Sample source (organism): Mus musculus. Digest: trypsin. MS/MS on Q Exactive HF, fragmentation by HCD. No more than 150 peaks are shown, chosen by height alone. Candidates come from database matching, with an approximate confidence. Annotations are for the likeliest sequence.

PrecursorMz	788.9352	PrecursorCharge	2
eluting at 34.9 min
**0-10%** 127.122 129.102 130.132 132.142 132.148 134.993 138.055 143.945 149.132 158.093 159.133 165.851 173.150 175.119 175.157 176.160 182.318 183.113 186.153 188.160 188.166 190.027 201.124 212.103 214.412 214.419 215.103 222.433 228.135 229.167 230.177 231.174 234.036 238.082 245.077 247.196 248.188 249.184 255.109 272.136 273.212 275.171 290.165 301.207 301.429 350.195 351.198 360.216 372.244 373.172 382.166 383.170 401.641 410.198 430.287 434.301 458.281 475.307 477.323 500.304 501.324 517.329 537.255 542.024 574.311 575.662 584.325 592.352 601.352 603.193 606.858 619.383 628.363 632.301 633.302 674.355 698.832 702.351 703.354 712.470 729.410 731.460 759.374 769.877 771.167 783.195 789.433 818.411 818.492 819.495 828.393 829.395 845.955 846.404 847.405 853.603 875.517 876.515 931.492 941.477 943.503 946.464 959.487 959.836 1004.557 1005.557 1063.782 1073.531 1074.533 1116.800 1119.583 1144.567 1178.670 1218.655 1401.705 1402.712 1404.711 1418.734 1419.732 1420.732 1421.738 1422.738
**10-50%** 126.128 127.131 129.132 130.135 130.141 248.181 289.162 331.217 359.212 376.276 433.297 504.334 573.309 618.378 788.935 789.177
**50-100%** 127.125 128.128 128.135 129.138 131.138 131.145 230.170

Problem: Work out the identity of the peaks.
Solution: y1 +K(+229.16) = 376.276; y2 +G = 433.297; y3 +A = 504.334; y4 +N = 618.378; y5 +L = 731.460; y6 +S = 818.492; y7 +G = 875.517; y8 +E = 1004.557; y9 +D = 1119.583; y10 +V = 1218.655; b1 +(+229.16)-E = 359.212; b2 +V = 458.281; b3 +D = 573.309; b4 +E = 702.351; b5 +G = 759.374; b6 +S = 846.404; b7 +L = 959.487; b8 +N = 1073.531; b9 +A = 1144.567; y4-NH3 = 601.352; b6-H2O = 828.393; b7-H2O = 941.477; a1 = 331.217; a2 = 430.287; a4 = 674.355; a6 = 818.411; a7 = 931.492; parent²⁺ = 788.935; int(SL-H2O) = 183.113; int(SL) = 201.124; int(VD) = 215.103; int(LN) = 228.135; int(DE) = 245.077; intact tag = 230.170; reporter ion = 126.128; reporter ion = 127.122; reporter ion = 127.125; reporter ion = 127.131; reporter ion = 128.128; reporter ion = 128.135; reporter ion = 129.132; reporter ion = 129.138; reporter ion = 130.132; reporter ion = 130.135; reporter ion = 130.141; reporter ion = 131.138; reporter ion = 131.145; reporter ion+i = 132.142; reporter ion+i = 132.148; intact tag+i = 231.174; b1+i = 360.216; y2+i = 434.301; b3+i = 574.311; y4+i = 619.383; b4+i = 703.354; parent²⁺+i = 789.433; y6+i = 819.495; b6-H2O+i = 829.395; b6+i = 847.405; y7+i = 876.515; y8+i = 1005.557; b8+i = 1074.533

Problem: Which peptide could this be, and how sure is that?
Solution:
1. (+229.16)-EVDEGSLNAGK(+229.16), probability 0.99

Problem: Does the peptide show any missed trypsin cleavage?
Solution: Zero.

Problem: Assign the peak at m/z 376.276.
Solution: That peak, m/z 376.276, is y1: the last residue (K), charge 1+.